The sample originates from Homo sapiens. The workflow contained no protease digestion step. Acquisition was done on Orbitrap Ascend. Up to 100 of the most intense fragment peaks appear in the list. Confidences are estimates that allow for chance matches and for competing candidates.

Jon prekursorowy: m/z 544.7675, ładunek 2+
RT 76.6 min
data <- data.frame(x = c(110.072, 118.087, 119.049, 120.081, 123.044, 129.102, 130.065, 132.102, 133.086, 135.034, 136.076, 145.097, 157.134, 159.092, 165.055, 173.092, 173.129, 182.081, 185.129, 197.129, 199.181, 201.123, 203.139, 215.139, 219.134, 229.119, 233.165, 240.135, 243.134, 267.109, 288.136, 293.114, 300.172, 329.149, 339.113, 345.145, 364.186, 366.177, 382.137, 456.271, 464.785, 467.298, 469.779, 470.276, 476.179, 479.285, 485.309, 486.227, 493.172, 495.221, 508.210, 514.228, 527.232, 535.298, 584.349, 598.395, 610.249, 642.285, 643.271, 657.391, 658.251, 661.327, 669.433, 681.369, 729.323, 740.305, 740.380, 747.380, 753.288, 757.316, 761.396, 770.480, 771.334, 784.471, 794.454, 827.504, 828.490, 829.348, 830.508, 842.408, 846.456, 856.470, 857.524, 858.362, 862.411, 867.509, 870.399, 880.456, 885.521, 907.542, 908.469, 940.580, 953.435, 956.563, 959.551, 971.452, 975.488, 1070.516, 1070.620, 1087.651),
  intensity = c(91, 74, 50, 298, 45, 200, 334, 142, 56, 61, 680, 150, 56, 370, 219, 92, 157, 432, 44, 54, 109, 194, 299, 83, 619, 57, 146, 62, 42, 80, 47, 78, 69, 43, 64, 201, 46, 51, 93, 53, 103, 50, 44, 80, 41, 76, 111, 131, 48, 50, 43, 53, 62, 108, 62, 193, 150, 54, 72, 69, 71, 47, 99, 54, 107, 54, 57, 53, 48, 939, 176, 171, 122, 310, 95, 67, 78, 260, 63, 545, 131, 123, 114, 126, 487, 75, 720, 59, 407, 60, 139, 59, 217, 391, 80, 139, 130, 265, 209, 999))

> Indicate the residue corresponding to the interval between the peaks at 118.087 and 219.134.
Measured gap 101.047 versus residue mass 101.048: a match to threonine (T).

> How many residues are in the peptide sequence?
It has 9 residues.

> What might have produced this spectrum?
VEHEDFLTV
Estimated probability: 0.99

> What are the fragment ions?
110.072 (immonium H), 118.087 (y1), 120.081 (immonium F), 201.123 (a2), 219.134 (y2), 229.119 (b2), 366.177 (b3), 382.137 (int HED), 479.285 (y4), 486.227 (b8^2+), 495.221 (b4), 610.249 (b5), 729.323 (a6), 757.316 (b6), 842.408 (y7-H2O), 870.399 (b7), 953.435 (b8-H2O), 971.452 (b8)

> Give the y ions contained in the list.
y1, y2 and y4.

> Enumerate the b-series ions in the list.
b2, b3, b4, b5, b6, b7 and b8.

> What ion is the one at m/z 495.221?
That's b4 at m/z 495.221, in other words the first 4 residues (VEHE), charge 1+.

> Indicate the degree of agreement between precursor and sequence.
The m/z should be 544.7666 in theory, so the error is +1.7 ppm.